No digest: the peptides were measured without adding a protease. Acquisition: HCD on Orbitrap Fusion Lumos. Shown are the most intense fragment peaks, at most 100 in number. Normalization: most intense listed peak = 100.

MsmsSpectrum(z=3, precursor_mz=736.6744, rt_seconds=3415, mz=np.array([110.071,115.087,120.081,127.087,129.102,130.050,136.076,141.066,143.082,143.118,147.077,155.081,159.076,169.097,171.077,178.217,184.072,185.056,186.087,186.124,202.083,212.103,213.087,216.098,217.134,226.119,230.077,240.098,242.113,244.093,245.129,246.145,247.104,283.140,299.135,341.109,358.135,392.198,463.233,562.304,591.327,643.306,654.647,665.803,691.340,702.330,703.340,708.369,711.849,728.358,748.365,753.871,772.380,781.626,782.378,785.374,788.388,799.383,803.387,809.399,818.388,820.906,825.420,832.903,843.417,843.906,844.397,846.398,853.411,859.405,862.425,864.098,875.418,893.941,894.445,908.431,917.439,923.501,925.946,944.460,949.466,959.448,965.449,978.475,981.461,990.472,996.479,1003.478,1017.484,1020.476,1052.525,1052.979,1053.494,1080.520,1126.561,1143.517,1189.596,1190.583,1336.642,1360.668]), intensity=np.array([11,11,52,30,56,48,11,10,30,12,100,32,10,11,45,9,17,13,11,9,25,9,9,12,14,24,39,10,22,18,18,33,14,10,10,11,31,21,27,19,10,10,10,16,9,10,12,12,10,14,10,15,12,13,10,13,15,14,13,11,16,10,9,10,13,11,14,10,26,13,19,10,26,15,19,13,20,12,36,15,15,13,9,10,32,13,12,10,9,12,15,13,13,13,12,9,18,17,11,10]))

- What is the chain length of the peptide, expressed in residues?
  19 residues.

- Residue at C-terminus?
  Glutamine (Q)

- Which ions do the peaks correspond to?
  147.077 -> y1+; 246.145 -> y2+; 708.369 -> y6+; 923.501 -> y8+; 1052.525 -> y9+; 1189.596 -> y10+; 1336.642 -> y11+; 753.871 -> y13++; 818.388 -> y14++; 875.418 -> y15++; 925.946 -> y16++; 230.077 -> b2+; 358.135 -> b3+; 130.050 -> y1-NH3+; 691.340 -> y6-NH3+; 809.399 -> y14-H2O++; 843.417 -> y15-CH4SO++; 893.941 -> y16-CH4SO++; 917.439 -> y16-NH3++; 981.461 -> y17-NH3++; 341.109 -> b3-NH3+; 202.083 -> a2+; 392.198 -> internal PFF; 463.233 -> internal PFFA; 562.304 -> internal PFFAV; 110.071 -> H immonium; 120.081 -> F immonium; 894.445 -> y16-CH4SO++ isotope

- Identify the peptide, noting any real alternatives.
  NDQTNEGIM(ox)HESKPFFAVQ (0.99)

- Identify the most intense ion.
  The ion observed at m/z 147.077 is y1+. It represents the last residue (Q), charge 1+.